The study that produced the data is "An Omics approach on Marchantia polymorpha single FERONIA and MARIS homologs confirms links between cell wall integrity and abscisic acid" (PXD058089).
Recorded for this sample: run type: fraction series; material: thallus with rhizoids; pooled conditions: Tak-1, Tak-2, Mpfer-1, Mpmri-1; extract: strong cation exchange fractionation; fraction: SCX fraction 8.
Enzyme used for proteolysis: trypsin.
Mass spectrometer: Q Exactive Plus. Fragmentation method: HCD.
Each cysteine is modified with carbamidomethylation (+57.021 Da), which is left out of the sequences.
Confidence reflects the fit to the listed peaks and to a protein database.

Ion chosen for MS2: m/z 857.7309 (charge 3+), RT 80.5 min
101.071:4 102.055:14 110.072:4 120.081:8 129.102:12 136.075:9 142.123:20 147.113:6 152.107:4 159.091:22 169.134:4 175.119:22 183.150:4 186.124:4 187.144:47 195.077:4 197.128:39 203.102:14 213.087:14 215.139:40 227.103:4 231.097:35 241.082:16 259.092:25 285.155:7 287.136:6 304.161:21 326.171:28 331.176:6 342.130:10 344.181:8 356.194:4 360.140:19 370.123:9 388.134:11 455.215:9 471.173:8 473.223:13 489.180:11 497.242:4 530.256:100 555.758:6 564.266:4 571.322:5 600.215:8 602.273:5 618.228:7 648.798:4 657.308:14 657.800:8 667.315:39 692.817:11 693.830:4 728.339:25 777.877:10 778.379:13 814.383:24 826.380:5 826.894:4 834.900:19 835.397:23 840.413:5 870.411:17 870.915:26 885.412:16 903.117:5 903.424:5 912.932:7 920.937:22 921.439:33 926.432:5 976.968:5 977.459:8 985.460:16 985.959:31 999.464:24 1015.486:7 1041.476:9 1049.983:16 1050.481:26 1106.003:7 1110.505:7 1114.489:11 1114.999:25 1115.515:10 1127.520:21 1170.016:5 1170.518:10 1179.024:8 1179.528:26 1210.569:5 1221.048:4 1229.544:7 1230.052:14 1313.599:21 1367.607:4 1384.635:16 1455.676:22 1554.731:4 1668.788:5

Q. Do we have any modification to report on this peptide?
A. No, none.

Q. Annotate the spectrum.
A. 175.119 y1 +R; 304.161 y2 +E; 530.256 y4 +PE; 667.315 y5 +H; 814.383 y6 +F; 885.412 y7 +A; 999.464 y8 +N; 1127.520 y9 +Q; 564.266 y9^2; 1313.599 y10 +W; 657.308 y10^2; 1384.635 y11 +A; 692.817 y11^2; 1455.676 y12 +A; 728.339 y12^2; 1554.731 y13 +V; 777.877 y13^2; 1668.788 y14 +N; 834.900 y14^2; 870.411 y15^2 +A; 920.937 y16^2 +T; 985.460 y17^2 +E; 1049.983 y18^2 +E; 1114.489 y19^2 +E; 1179.024 y20^2 +E; 1229.544 y21^2 +T; 215.139 b2 +IT; 344.181 b3 +E; 473.223 b4 +E; 602.273 b5 +E; 287.136 y2-NH3; 1110.505 y9-NH3; 555.758 y9-NH3^2; 648.798 y10-NH3^2; 1367.607 y11-NH3; 826.380 y14-NH3^2; 1041.476 y18-NH3^2; 1170.016 y20-H2O^2; 1221.048 y21-NH3^2; 197.128 b2-H2O; 326.171 b3-H2O; 455.215 b4-H2O; 1170.518 b11-NH3; 187.144 a2; 203.102 int. TE-CO; 213.087 int. TE-H2O; 227.103 int. PE; 231.097 int. TE; 241.082 int. EE-H2O; 259.092 int. EE; 285.155 int. ANV; 342.130 int. TEE-H2O; 356.194 int. ANVA; 360.140 int. TEE; 370.123 int. EEE-H2O; 388.134 int. EEE; 489.180 int. TEEE; 101.071 imm. Q; 102.055 imm. E; 110.072 imm. H; 120.081 imm. F; 159.091 imm. W; 778.379 y13^2 isotope; 835.397 y14^2 isotope; 870.915 y15^2 isotope; 921.439 y16^2 isotope; 985.959 y17^2 isotope; 1050.481 y18^2 isotope; 1114.999 y19^2 isotope; 1230.052 y21^2 isotope

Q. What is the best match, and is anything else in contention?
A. ITEEEETANVAAWQNAFHPEER - very strong

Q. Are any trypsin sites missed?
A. No, none.

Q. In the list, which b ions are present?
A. b2, b3, b4 and b5.

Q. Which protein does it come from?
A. Uncharacterized protein (AXG93_4888s1070, A0A176VH96), residues 284 to 305.

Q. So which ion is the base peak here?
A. The ion observed at m/z 530.256 is y4. It represents the last 4 residues (PEER), charge 1+.